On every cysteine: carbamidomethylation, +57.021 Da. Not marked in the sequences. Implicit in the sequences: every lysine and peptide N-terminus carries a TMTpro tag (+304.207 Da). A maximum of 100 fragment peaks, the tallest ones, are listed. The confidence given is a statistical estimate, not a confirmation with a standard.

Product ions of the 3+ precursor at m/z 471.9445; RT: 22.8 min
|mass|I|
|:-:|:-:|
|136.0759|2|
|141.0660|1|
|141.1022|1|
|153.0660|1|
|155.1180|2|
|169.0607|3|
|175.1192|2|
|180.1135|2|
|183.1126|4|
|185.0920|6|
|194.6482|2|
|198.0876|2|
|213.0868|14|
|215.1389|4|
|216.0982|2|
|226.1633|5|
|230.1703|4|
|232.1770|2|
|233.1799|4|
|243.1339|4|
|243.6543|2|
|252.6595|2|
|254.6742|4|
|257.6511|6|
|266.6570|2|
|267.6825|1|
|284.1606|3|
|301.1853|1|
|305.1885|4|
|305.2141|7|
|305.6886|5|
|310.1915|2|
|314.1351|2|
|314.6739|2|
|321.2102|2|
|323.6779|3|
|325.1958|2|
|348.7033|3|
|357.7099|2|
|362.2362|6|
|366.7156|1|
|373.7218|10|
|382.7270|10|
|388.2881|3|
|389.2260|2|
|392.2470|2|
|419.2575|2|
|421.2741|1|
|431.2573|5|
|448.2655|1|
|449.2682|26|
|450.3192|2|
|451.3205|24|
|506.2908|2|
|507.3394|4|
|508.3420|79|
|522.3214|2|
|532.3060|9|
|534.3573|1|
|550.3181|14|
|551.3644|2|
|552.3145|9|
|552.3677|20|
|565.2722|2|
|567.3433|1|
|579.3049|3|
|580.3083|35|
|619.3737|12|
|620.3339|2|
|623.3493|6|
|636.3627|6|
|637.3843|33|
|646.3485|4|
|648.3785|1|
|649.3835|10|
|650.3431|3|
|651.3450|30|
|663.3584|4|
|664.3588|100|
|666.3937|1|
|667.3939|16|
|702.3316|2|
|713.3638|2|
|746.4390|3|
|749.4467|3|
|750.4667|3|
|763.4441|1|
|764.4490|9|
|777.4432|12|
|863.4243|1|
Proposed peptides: {"GSTNLEGK": "almost certain"}
Mods: only the fixed ones; Formula: C48[13C]14H106N12[15N]4O20; Calculated monoisotopic mass: 1412.8120 Da; Error: -0.3 ppm; Intensity explained: 55%; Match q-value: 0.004; Protein match: Auxilin (Dnajc6, Q80TZ3); Residues: 794-801; Taxon: Mus musculus; Order not fixed by the main ion series: none
Matched peaks: 198.0876 int(TN-18); 215.1389 int(LE-28); 216.0982 int(TN); 226.1633 y1^2; 243.1339 int(LE); 254.6742 y2^2; 305.2141 whole tag; 310.1915 y3-18^2; 362.2362 b1; 421.2741 a2; 431.2573 b2-18; 449.2682 b2; 451.3205 y1; 508.3420 y2; 522.3214 a3; 532.3060 b3-18; 550.3181 b3; 619.3737 y3-18; 636.3627 a4; 637.3843 y3; 646.3485 b4-18; 664.3588 b4; 749.4467 a5; 750.4667 y4; 777.4432 b5

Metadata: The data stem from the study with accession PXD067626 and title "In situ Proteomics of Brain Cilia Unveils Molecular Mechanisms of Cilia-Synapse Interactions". This one is from Mus musculus. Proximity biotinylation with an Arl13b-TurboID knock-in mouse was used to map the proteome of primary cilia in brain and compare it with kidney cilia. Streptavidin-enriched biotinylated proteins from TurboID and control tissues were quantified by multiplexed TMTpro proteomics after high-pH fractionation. Recorded for this sample: extract: streptavidin-enriched biotinylated proteins; fraction: fraction 5. Protein cleavage by trypsin. Fragmentation = HCD.